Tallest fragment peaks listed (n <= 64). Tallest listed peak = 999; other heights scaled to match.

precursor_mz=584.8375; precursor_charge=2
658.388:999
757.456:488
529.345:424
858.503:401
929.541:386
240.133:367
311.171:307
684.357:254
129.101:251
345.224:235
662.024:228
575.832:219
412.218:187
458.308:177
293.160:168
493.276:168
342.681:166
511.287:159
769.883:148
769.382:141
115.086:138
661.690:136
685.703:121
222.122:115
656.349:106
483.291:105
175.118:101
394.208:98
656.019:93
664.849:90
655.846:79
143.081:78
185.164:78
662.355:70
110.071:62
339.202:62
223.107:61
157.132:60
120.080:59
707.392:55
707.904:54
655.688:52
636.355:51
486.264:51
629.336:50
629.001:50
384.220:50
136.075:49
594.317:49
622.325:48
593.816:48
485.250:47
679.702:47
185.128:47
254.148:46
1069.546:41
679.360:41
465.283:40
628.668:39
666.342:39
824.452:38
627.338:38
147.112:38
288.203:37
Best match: [Gln->pyro-Glu]-QKATVEALGLR
Estimated confidence: 0.99
Competing matches: nothing close
PTMs: cyclisation to pyroglutamate on the N-terminus
Elemental formula: C51H89N15O16
Error: -0.6 ppm
Backbone bonds with an ion: 9 of 10
Protein match: Large ribosomal subunit protein uL30 (rpmD, C0CVG9)
Protein's organism: [Clostridium] asparagiforme
Order taken from the database: Q1-K2
Assigned peaks: 157.132: internal-AL-28 | 175.118: y1 | 185.128: internal-AL | 222.122: b2-18 | 223.107: b2-17 | 240.133: b2 | 288.203: y2 | 293.160: b3-18 | 311.171: b3 | 345.224: y3 | 384.220: a4 | 394.208: b4-18 | 412.218: b4 | 458.308: y4 | 483.291: a5 | 493.276: b5-18 | 511.287: b5 | 529.345: y5 | 575.832: precursor-18^2+ | 658.388: y6 | 757.456: y7 | 824.452: b8 | 858.503: y8 | 929.541: y9

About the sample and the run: Conditions of this sample: material: cell lysate; treatment: vehicle (DMSO); time: 4 h. The proteins had been digested by trypsin. Instrument used: Orbitrap Fusion.